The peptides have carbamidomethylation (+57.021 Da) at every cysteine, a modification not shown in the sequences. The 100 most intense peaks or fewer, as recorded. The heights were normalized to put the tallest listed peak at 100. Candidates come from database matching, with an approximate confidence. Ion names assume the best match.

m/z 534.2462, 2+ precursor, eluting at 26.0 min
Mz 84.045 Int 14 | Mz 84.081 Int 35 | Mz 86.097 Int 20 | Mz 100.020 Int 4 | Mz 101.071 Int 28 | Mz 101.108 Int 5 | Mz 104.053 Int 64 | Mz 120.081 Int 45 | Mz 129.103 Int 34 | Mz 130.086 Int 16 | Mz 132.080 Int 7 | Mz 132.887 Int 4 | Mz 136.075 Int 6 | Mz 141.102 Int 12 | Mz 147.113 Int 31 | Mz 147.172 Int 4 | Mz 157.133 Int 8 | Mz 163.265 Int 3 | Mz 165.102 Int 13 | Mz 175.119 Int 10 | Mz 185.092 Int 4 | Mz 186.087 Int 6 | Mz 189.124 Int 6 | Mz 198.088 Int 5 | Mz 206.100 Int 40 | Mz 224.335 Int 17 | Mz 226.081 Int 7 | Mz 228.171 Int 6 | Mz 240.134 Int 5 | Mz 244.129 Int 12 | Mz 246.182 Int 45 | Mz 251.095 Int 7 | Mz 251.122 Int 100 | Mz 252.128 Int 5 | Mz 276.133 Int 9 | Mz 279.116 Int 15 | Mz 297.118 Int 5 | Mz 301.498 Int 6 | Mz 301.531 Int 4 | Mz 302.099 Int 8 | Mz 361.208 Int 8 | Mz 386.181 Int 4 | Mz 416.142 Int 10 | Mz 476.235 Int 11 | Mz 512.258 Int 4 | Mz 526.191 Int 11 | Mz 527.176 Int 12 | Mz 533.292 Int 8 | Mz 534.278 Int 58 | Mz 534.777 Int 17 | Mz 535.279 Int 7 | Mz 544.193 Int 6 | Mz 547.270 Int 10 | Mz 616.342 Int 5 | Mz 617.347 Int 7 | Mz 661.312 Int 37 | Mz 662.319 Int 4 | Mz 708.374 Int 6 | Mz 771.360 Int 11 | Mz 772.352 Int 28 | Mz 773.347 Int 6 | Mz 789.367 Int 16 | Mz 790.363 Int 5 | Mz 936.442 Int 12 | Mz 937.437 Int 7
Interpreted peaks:
y1 +K: 147.11
y2 +V: 246.18
y3 +D: 361.21
y4 +D: 476.24
y5 +A: 547.27
y6 +N: 661.31
y7 +Q: 789.37
y8 +F: 936.44
b2 +MF: 279.12
y1-H2O: 129.10
y1-NH3: 130.09
y2-H2O: 228.17
y7-H2O: 771.36
y7-NH3: 772.35
y7-H2O++: 386.18
a2: 251.12
int. NA: 186.09
int. FQ: 276.13
int. ADD: 302.10
int. NADD: 416.14
immonium Q-NH3: 84.05
immonium K-NH3: 84.08
immonium Q: 101.07
immonium K: 101.11
immonium M: 104.05
immonium F: 120.08
a2 iso1: 252.13
y6 iso1: 662.32
y7 iso1: 790.36
y8 iso1: 937.44
Candidate peptides:
  MFQNADDVK: 0.99
Modifications: none | Chemical formula: C45H70N12O16S | Mass error: +2.3 ppm | Backbone bonds with an ion: 8 of 8 | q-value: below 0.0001 | Stretches of unproven order: none

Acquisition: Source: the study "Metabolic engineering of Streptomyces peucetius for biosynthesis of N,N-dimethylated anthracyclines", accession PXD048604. Sampled organism(s): Streptomyces peucetius subsp. caesius. enzyme=trypsin. Tandem mass spectra were obtained on Q Exactive HF by means of HCD fragmentation.